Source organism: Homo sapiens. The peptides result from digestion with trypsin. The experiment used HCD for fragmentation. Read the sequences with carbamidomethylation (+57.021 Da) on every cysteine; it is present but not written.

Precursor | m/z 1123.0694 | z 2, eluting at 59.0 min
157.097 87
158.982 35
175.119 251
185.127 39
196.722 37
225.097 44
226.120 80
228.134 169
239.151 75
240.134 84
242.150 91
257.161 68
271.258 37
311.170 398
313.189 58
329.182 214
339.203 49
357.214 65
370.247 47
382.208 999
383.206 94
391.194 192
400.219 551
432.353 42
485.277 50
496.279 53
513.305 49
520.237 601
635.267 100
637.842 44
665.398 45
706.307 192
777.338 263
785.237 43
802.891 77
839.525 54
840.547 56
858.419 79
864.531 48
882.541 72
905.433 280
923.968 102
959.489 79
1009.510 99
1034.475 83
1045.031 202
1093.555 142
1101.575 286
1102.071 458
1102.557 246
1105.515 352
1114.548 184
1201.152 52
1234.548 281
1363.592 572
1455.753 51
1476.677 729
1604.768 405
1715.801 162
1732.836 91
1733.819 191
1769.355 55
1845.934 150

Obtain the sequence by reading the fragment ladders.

Precursor m/z = 1123.0694, charge = 2+, neutral mass = 2244.124 Da.

The y ladder begins at 19.018 (water plus a proton) and is read from the C-terminus:
y1 175.119: +156.101 = R
y3 391.194: +216.075 = possibly D + T, or E + S (order not shown)
y4 520.237: +129.043 = E
y5 635.267: +115.030 = D
y6 706.307: +71.040 = A
y7 777.338: +71.031 = A
y8 905.433: +128.095 = K
y9 1034.475: +129.042 = E
y10 1105.515: +71.040 = A
y11 1234.548: +129.033 = E
y12 1363.592: +129.044 = E
y13 1476.677: +113.085 = L/I
y14 1604.768: +128.091 = K
y15 1732.836: +128.068 = Q
y16 1845.934: +113.098 = L/I
Delta mass, final y ion to intact peptide (MH+): 399.20 = residues left unassigned

b ladder (N-terminus first), start = proton (1.007):
b? 157.097: +156.090 = possibly R, or G + V (order not shown)
b? 228.134: +71.037 = A
b? 329.182: +101.048 = T
b? 400.219: +71.037 = A
b? 513.305: +113.086 = L/I
b? 882.541: +369.236 = residues left unassigned

That gives (156.090 Da)ATALQKLEEAEKAADE(216.075 Da)R; these steps do not settle the rest. L = Leu or Ile.

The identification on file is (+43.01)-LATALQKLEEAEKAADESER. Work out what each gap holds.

156.090 = (+43.01)-L (calculated 156.090)
216.075 = SE (calculated 216.075)
The peptide's calculated mass is 2244.123 Da.

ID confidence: 99%
Annotated peaks:
* 382.208 = b4-H2O+
* 1476.677 = y13+
* 520.237 = y4+
* 1363.592 = y12+
* 400.219 = b4+
* 1604.768 = y14+
* 311.170 = b3-H2O+
* 1105.515 = y10+
* 1234.548 = y11+
* 905.433 = y8+
* 777.338 = y7+
* 175.119 = y1+
* 329.182 = b3+
* 1045.031 = y19++
* 706.307 = y6+
* 391.194 = y3+
* 1114.548 = prec-NH3++
* 228.134 = b2+
* 1715.801 = y15-NH3+
* 1845.934 = y16+
* 635.267 = y5+
* 1009.510 = y18++
* 1732.836 = y15+
* 242.150 = internal LQ
* 157.097 = b1+
* 1034.475 = y9+
* 858.419 = y15-NH3++
* 802.891 = y14++
* 882.541 = b8+
* 257.161 = internal QK
* 357.214 = internal ATAL
* 313.189 = internal ALQ
* 513.305 = b5+
* 864.531 = b8-H2O+
* 370.247 = internal LQK
* 185.127 = internal AL